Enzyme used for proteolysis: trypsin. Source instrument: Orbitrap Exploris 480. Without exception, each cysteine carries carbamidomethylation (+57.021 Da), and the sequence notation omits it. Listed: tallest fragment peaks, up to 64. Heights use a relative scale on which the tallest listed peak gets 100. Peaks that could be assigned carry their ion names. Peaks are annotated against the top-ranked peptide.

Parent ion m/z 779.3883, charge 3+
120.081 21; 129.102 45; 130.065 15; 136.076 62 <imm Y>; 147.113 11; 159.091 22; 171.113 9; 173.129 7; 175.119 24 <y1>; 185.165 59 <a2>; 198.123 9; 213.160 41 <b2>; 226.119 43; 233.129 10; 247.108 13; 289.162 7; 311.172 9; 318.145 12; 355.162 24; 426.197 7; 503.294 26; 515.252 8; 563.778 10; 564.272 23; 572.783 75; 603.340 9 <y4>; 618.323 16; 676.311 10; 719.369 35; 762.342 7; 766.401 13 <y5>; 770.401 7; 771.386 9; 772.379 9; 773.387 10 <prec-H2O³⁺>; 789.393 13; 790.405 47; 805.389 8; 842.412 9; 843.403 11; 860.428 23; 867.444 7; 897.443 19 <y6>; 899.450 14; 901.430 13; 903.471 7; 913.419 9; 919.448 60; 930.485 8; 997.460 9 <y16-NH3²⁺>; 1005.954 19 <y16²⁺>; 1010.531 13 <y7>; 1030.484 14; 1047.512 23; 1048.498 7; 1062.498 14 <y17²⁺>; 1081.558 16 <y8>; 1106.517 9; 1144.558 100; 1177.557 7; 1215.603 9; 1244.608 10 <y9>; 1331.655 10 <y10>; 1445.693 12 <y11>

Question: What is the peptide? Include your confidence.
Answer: IVIGETDYNSYAIMYYHKR
Match confidence: 0.90

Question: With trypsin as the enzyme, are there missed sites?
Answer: The sequence shows 1: after K18.

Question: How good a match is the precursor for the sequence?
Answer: Expected m/z 779.3842; deviation +5.3 ppm.

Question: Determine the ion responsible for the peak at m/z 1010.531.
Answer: At m/z 1010.531 the ion is y7, which denotes the last 7 residues (IMYYHKR), charge 1+.

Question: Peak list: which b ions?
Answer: b2.